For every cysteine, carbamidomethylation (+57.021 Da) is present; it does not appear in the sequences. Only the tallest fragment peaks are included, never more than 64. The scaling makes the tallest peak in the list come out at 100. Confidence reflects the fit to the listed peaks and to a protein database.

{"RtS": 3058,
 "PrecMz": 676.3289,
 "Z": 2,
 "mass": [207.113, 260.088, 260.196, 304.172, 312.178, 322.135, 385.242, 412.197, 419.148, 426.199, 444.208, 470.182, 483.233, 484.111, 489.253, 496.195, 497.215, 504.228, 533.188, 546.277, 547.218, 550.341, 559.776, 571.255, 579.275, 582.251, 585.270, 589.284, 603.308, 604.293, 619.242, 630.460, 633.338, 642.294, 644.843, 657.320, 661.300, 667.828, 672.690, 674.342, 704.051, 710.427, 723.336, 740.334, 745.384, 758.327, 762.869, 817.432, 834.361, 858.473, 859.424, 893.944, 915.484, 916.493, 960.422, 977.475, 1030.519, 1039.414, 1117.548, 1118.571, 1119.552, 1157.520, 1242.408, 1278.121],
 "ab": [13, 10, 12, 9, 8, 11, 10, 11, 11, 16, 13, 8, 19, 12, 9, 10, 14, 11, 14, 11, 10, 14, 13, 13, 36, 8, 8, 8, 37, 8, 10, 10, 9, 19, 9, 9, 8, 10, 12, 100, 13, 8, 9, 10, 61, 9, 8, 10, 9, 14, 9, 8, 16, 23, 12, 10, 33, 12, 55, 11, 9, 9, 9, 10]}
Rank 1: SFSDGLAAVENGGK, 99%
Modifications: none
Elemental formula: C57H90N16O22
Intensity explained: 40%
Bond coverage: 8 of 13
Species: Flavobacterium johnsoniae
Fragment ions: a2 = 207.11; internal SDG = 260.09; b3 = 322.14; b4-H2O = 419.15; y6 = 603.31; y7-NH3 = 657.32; precursor-NH3(2+) = 667.83; y7 = 674.34; y8 = 745.38; y9 = 858.47; y10 = 915.48; b10 = 977.48; y11 = 1030.52; y12 = 1117.55

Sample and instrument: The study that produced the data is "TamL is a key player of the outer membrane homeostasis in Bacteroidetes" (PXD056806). The sample was obtained from Flavobacterium johnsoniae. Conditions of this sample: medium: CYE medium. The sample was digested using trypsin. Acquisition instrument: timsTOF Pro.